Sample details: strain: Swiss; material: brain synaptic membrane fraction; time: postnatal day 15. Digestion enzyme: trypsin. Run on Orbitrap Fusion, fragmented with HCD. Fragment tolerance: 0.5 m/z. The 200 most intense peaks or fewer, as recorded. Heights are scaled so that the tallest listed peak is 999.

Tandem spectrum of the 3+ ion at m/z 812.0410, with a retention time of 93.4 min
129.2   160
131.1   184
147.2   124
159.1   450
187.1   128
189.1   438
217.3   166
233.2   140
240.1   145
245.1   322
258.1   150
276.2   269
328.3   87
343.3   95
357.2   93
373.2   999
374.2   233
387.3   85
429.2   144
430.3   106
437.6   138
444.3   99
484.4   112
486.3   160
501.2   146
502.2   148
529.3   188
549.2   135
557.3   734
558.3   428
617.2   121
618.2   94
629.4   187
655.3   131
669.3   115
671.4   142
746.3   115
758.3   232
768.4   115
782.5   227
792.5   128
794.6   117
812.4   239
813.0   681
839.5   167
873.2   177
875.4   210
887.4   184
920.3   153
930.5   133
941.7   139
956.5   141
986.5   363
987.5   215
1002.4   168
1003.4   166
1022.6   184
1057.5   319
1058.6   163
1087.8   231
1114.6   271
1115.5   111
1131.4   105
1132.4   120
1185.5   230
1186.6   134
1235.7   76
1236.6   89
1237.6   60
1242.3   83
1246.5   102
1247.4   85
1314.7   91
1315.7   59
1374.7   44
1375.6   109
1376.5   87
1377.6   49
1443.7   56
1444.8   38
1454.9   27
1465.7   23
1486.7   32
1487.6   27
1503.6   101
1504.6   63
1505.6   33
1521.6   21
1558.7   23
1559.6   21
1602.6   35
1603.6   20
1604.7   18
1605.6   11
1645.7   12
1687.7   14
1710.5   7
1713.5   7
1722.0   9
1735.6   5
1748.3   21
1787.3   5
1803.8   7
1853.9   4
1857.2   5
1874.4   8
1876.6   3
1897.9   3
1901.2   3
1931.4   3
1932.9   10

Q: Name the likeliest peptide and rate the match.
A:
1. LAPFQPQGFAGAEEDEDEQVSAV - 0.99

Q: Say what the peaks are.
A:
mz,ion
189.1,y2 +AV
276.2,y3 +S
429.2,b4
557.3,b5 +Q
782.5,b7 +PQ
839.5,b8 +G
986.5,b9 +F
1057.5,b10 +A
1114.6,b11 +G
1185.5,b12 +A
1314.7,b13 +E
1443.7,b14 +E
1558.7,b15 +D
1687.7,b16 +E
258.1,y3-H2O
357.2,y4-H2O
486.3,y5-NH3
529.3,a5 or b10^2+
987.5,b9 isotope
1058.6,b10 isotope
1115.5,b11 isotope
1186.6,b12 isotope
1315.7,b13 isotope
1444.8,b14 isotope
1559.6,b15 isotope

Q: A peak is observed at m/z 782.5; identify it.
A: m/z 782.5 is identified as b7, representing the first 7 residues (LAPFQPQ), charge 1+.

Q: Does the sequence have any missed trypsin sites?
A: Zero.

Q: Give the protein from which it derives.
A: Rap guanine nucleotide exchange factor 2 (Rapgef2, Q8CHG7), residues 1474 to 1496.

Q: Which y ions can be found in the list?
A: y2 and y3.